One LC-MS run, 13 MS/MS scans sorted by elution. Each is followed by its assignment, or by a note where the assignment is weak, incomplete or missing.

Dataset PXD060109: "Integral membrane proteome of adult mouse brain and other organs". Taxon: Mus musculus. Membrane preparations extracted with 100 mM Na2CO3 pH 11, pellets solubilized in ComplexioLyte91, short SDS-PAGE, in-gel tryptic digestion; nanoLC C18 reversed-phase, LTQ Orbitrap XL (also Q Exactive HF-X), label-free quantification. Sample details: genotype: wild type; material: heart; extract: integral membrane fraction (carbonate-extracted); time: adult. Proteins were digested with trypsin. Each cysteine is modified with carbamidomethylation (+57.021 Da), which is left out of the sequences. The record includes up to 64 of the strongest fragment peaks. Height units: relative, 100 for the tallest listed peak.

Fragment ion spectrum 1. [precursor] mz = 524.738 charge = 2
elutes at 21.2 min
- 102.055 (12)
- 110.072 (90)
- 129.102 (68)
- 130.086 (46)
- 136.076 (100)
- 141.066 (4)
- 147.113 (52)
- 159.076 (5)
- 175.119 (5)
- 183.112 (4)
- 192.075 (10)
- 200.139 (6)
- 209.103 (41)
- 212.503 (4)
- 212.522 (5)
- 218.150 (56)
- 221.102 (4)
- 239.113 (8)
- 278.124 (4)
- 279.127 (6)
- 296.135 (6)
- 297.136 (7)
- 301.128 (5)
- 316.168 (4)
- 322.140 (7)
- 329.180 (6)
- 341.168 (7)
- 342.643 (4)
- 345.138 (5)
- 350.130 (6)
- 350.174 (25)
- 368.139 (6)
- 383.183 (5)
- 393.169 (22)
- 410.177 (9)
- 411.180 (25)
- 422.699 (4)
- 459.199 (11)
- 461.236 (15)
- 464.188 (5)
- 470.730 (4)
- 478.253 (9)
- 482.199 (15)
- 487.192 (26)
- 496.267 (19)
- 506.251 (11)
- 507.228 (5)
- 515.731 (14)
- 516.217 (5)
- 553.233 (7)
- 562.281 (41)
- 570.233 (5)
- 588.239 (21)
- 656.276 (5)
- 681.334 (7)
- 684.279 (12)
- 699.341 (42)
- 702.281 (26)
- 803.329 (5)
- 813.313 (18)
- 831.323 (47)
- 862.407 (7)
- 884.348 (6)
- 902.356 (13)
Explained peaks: none
First choice: none found
Neutral mass: 1047.461 Da

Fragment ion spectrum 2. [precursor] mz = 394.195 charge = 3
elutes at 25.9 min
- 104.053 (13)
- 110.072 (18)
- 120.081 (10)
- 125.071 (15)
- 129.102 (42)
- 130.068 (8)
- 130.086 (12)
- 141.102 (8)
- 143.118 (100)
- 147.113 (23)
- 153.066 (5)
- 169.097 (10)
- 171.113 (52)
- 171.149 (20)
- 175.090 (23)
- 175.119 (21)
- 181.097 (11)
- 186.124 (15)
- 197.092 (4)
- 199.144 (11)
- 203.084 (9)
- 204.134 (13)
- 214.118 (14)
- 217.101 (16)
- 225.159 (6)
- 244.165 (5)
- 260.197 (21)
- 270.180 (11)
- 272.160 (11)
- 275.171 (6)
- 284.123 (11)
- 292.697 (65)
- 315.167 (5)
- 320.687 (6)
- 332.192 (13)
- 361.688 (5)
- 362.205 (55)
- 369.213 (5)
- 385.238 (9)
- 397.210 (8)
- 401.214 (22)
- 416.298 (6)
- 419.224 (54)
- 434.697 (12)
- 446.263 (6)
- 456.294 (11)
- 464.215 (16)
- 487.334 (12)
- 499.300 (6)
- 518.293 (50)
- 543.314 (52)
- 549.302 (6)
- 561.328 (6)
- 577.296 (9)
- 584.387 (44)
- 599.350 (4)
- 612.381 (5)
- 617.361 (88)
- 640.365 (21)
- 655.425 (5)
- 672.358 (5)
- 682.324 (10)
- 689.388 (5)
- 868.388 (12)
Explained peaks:
401.21 y3
175.12 y1
110.07 immonium H
186.12 a2
214.12 b2
868.39 y8
434.70 y8++
682.32 y6
197.09 b2-NH3
First choice: VNVGEGSHPER (strong)
Monoisotopic mass: 1179.5632 Da
Bond coverage: 5 of 10
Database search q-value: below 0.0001
Neutral mass: 1179.563 Da

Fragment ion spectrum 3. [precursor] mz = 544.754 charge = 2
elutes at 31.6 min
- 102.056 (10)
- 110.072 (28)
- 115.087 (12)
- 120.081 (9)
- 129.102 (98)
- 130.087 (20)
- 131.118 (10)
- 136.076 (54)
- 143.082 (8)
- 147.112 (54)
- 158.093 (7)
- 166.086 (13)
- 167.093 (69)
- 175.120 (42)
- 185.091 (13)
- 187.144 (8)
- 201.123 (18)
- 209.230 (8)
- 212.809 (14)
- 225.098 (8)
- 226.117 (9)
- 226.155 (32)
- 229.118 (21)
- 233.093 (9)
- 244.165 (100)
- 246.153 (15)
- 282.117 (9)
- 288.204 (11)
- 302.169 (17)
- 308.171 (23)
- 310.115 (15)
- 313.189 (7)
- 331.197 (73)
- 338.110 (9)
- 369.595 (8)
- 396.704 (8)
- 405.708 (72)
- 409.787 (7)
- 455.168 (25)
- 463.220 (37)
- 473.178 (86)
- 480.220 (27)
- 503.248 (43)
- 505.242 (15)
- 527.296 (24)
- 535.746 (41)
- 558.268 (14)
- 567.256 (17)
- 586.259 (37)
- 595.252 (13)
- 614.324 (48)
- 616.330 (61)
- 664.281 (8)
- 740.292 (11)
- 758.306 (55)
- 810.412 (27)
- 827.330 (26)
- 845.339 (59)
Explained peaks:
244.17 y2
129.10 y1-H2O
331.20 y3
845.34 b8
758.31 b7
147.11 y1
535.75 parent-H2O++
226.16 y2-H2O
110.07 immonium H
827.33 b8-H2O
130.09 y1-NH3
740.29 b7-H2O
120.08 immonium F
225.10 b2
313.19 y3-H2O
First choice: SHSFSDPSPK (very weak); else SHSFSPDSPK (very weak)
Neutral mass: 1087.493 Da

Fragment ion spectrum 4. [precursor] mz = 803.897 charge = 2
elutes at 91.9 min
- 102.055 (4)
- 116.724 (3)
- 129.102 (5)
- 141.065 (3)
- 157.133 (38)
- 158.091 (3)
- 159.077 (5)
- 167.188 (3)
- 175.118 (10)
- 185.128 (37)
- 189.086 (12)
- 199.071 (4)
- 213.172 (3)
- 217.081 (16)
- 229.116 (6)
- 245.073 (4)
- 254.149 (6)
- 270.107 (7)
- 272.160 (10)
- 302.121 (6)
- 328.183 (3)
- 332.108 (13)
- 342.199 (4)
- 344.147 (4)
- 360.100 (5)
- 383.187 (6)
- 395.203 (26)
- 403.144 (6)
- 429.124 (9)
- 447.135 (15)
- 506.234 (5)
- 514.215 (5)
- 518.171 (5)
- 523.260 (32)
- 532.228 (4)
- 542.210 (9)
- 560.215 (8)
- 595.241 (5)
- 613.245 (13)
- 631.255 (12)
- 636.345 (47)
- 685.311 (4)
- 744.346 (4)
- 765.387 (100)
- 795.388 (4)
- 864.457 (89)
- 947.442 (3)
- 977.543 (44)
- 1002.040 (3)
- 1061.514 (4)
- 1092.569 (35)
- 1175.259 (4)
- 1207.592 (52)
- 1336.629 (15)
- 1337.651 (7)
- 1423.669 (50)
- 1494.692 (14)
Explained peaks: none
First choice: no peptide assigned
Neutral mass: 1605.779 Da

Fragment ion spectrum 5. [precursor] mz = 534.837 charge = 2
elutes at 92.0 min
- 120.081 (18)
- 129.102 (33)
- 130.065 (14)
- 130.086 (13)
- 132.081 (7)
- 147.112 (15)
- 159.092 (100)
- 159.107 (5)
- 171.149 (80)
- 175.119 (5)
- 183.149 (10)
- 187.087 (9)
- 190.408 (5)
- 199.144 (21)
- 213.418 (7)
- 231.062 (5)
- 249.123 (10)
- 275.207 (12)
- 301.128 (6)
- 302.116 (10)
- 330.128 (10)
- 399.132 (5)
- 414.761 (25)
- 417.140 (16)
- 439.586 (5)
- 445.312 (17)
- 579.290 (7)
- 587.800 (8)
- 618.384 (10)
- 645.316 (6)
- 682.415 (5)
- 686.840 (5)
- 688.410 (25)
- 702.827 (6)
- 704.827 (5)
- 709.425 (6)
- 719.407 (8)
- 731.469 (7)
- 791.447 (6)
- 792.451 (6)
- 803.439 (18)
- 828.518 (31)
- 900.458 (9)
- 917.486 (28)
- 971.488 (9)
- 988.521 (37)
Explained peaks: none
First choice: not identified
Neutral mass: 1067.659 Da

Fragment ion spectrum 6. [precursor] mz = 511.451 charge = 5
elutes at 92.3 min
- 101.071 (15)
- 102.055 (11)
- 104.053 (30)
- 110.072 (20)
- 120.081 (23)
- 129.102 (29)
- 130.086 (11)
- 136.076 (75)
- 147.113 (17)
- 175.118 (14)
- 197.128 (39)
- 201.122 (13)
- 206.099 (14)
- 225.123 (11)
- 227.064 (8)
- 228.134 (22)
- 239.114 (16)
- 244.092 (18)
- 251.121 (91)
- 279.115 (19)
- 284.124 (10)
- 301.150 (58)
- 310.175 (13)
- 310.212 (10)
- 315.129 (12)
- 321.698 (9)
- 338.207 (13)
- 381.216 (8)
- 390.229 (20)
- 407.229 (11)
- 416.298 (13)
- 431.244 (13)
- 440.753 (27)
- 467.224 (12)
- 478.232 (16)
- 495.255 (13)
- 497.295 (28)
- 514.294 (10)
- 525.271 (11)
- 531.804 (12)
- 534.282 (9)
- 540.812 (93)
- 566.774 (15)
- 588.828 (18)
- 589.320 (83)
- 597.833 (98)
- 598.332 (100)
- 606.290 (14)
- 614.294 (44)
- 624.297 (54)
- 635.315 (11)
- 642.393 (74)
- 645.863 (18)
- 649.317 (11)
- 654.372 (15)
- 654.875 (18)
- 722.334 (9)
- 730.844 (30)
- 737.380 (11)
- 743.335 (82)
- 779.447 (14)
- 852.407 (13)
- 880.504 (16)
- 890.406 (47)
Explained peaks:
136.08 immonium Y
301.15 b3
624.30 y5
730.84 b13++
104.05 immonium M
129.10 y1-H2O
110.07 immonium H
147.11 y1
478.23 y4-NH3
101.07 immonium Q
606.29 b16+++
852.41 y7
310.18 y2
495.26 y4
315.13 int. ENA
130.09 y1-NH3
649.32 b12++
737.38 y6
102.06 immonium E
284.12 b3-NH3
722.33 b13-NH3++
381.22 y3
First choice: KGDPHEM[+15.9949]KVTSAYLQDIENAYK (strong)
Monoisotopic mass: 2552.2217 Da
Bond coverage: 10 of 21
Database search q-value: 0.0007
Neutral mass: 2552.219 Da
Another precursor seems to contribute: MFEFYER/2 at m/z 511.23, with y1 175.12, b2 279.12, y3 467.22, y4 614.29, y5 743.34, y6 890.41

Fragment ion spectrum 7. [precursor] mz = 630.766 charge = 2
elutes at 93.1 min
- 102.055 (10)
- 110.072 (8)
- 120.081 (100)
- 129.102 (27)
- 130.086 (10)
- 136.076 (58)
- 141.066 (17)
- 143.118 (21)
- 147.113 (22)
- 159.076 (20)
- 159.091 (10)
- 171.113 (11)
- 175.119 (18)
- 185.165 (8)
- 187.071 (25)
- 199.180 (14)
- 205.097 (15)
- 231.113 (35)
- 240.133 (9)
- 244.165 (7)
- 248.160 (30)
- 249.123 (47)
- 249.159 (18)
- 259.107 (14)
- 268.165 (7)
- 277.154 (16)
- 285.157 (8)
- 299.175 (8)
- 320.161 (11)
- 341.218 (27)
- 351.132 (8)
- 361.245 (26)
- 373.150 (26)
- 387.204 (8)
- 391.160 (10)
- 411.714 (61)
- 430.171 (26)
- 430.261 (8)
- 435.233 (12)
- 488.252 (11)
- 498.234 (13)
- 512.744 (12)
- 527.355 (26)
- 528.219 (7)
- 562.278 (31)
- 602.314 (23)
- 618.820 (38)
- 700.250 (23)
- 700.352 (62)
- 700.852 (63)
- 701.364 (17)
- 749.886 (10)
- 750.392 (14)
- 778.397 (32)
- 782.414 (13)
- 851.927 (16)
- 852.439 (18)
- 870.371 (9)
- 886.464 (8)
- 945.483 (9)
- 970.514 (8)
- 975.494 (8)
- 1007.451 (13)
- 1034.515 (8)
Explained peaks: none
First choice: no confident match
Neutral mass: 1259.517 Da

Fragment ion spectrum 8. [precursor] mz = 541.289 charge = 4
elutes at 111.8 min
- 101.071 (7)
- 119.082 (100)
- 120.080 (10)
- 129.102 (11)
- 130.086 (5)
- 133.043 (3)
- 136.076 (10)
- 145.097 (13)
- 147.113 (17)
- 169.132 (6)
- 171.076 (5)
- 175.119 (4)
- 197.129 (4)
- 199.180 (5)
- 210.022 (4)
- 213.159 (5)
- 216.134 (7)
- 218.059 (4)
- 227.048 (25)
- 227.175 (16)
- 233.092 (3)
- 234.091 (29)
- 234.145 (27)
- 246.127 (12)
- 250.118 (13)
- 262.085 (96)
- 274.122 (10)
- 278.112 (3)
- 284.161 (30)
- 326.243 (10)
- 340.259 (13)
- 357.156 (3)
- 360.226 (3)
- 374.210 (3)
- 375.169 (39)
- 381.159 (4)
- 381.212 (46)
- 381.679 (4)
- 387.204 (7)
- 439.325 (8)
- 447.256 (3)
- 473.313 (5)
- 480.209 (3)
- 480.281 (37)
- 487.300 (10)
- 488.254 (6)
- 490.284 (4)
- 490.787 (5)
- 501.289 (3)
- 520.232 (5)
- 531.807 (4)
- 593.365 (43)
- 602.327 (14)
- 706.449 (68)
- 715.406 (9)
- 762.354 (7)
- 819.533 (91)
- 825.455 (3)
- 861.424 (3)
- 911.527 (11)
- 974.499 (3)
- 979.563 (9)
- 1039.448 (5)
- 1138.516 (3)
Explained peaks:
375.17 b3
602.33 y5
250.12 a2
911.53 y8
487.30 y4
136.08 immonium Y
715.41 y6
101.07 immonium Q
1039.45 b10
520.23 b10++
175.12 y1
1138.52 b11
357.16 b3-H2O
447.26 y8-H2O++
278.11 b2
374.21 y3
First choice: NYPEGHQAAAVLPVLDLAQR (strong)
Monoisotopic mass: 2161.1280 Da
Bond coverage: 10 of 19
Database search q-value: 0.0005
Neutral mass: 2161.127 Da

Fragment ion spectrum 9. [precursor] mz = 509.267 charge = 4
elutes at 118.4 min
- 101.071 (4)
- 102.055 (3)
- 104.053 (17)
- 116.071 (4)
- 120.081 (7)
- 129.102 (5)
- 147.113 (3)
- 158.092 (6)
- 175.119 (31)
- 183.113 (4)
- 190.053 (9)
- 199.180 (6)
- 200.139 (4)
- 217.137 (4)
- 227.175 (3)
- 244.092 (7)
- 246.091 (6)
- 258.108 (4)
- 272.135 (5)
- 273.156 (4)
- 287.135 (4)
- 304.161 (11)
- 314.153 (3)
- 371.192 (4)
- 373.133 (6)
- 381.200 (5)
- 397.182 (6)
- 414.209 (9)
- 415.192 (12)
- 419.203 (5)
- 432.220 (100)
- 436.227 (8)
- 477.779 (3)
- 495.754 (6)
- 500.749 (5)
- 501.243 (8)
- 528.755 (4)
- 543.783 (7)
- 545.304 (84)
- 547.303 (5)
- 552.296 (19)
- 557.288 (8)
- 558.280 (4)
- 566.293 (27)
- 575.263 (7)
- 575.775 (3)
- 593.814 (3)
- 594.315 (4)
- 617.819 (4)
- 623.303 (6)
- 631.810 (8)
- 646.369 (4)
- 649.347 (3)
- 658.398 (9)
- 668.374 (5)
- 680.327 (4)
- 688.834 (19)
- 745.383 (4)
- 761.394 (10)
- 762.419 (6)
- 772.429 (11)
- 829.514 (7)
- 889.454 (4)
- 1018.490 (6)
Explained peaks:
432.22 y3
545.30 y4
175.12 y1
566.29 b9++
688.83 b11++
104.05 immonium M
415.19 y3-NH3
772.43 y6
304.16 y2
761.39 b6
414.21 y3-H2O
557.29 b9-H2O++
436.23 b7-H2O++
631.81 b10++
120.08 immonium F
244.09 int. DQ
373.13 int. DQE
199.18 int. II-CO
1018.49 b8
623.30 b10-NH3++
246.09 int. MN
158.09 y1-NH3
381.20 b6++
419.20 b3
547.30 b4
500.75 b8-H2O++
272.14 b2
258.11 int. QE
745.38 b12++
287.14 y2-NH3
273.16 y4++
646.37 b5
101.07 immonium Q
680.33 b11-NH3++
889.45 b7
371.19 int. QEI
102.06 immonium E
227.18 int. II
First choice: RDFKVDQEIMNIIQER (very strong)
Monoisotopic mass: 2033.0364 Da
Bond coverage: 14 of 15
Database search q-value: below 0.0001
Neutral mass: 2033.039 Da

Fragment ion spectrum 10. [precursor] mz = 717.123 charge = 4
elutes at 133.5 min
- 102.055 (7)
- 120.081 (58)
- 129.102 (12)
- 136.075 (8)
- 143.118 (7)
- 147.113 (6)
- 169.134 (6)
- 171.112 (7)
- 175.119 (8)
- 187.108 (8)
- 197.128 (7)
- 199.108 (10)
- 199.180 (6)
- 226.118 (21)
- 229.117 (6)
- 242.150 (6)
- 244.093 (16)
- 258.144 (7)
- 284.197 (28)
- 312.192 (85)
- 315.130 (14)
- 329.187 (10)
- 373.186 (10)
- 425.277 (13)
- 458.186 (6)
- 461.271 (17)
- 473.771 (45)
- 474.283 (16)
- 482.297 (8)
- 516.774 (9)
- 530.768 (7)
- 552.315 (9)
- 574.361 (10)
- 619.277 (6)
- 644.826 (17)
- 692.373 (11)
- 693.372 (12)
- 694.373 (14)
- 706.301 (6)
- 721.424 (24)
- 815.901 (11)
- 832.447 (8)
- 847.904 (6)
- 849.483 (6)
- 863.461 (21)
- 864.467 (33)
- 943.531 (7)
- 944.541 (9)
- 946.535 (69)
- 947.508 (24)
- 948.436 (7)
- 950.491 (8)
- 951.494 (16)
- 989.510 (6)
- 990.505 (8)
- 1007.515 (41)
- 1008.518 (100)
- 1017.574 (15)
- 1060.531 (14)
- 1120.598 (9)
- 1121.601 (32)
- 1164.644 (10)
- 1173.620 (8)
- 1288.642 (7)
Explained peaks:
1008.52 y18-H2O++
946.54 y8
120.08 immonium F
473.77 y8++
721.42 y6
226.12 int. PQ
461.27 y4
644.83 b12++
244.09 int. NE
1017.57 y9
1060.53 b10
315.13 int. NEA
129.10 y1-H2O
815.90 b15++
1164.64 y10
373.19 int. PQF
574.36 y5
1173.62 b11
187.11 int. SV
258.14 y2-NH3
102.06 immonium E
530.77 b10++
143.12 int. GL-CO
171.11 int. GL
1288.64 b12
147.11 y1
242.15 b3
458.19 int. DVNE
849.48 y7
229.12 int. DL
First choice: AGLSLKDM[+15.9949]DLIDVNEAFAPQFLSVQK (very strong)
Monoisotopic mass: 2864.4630 Da
Bond coverage: 13 of 25
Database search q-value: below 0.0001
Neutral mass: 2864.463 Da

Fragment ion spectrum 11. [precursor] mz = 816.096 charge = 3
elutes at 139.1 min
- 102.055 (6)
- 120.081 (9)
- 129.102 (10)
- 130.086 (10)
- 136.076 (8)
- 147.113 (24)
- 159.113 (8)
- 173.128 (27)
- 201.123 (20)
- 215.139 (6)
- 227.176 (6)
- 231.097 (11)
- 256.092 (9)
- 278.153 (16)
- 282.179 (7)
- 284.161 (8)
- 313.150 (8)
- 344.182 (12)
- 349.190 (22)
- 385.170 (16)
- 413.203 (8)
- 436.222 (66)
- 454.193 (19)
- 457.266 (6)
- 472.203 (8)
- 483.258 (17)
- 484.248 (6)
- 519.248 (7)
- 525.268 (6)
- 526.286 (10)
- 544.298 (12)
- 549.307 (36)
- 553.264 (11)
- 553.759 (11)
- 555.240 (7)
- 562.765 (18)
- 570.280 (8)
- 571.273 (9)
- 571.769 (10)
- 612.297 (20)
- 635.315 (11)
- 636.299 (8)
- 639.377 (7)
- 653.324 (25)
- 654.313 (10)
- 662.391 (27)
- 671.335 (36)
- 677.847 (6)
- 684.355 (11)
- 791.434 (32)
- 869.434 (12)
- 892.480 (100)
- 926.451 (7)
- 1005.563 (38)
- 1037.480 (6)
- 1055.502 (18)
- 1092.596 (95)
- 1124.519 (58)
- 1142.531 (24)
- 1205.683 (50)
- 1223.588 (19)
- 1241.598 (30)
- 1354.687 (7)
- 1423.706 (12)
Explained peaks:
892.48 y8
1092.60 y10
436.22 y4
1124.52 b12-H2O
1205.68 y11
1005.56 y9
671.34 b7
549.31 y5
791.43 y7
1241.60 b13
173.13 int. IS-CO
662.39 y6
653.32 b7-H2O
1142.53 b12
147.11 y1
349.19 y3
201.12 int. IS
1223.59 b13-H2O
1055.50 b11
483.26 b5
278.15 y2
385.17 int. PTGE
344.18 int. ITE
869.43 b9
1423.71 b15-H2O
231.10 int. TE
553.26 b6-NH3
130.09 y1-NH3
654.31 b7-NH3
129.10 y1-H2O
571.27 int. PTGESV
472.20 int. PTGES
313.15 int. PSQ
926.45 b10
1354.69 b14
102.06 immonium E
215.14 int. IT
1037.48 b11-H2O
457.27 int. ITEL
227.18 int. LI
First choice: LGPSQSTPTGESVISITELISAMK (very strong)
Monoisotopic mass: 2445.2673 Da
Bond coverage: 17 of 23
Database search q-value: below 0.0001
Neutral mass: 2445.266 Da

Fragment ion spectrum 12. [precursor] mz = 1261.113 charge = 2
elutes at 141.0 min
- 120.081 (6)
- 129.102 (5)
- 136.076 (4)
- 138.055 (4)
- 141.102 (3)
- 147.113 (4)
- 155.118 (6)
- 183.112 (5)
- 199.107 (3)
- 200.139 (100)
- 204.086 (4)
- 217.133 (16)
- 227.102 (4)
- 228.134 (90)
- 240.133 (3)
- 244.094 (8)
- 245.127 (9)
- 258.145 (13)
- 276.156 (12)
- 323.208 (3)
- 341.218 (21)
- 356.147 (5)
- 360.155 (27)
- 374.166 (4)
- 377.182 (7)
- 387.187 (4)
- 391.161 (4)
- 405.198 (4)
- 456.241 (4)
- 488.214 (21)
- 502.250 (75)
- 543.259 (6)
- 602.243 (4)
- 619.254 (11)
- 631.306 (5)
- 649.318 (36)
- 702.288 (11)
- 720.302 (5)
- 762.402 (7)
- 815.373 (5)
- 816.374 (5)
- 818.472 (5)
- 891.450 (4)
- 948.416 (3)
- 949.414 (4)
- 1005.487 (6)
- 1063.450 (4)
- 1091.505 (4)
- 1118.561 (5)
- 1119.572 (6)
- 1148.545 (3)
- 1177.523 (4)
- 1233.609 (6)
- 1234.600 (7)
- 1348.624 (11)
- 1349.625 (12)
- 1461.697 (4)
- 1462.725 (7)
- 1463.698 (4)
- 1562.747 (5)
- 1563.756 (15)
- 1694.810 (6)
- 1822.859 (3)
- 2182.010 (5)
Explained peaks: none
First choice: no confident match
Neutral mass: 2520.211 Da

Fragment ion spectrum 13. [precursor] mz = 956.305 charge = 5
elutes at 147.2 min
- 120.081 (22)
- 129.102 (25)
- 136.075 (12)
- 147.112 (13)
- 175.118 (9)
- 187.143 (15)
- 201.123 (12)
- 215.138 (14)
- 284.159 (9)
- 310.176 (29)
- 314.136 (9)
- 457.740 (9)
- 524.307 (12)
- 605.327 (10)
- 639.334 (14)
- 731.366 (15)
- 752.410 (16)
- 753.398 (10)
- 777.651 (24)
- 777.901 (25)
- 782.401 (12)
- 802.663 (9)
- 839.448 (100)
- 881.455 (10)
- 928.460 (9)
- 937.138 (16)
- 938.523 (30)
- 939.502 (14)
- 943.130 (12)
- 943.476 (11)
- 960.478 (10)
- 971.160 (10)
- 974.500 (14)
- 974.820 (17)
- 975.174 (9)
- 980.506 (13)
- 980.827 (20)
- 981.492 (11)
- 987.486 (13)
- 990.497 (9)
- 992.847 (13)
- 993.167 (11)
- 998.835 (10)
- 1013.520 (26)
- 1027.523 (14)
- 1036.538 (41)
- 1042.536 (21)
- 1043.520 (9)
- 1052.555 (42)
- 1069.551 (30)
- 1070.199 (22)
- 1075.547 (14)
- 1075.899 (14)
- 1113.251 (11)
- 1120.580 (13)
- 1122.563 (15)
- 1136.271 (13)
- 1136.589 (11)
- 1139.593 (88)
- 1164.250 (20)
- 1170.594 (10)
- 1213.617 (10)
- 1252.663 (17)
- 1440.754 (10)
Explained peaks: none
First choice: not identified
Neutral mass: 4776.489 Da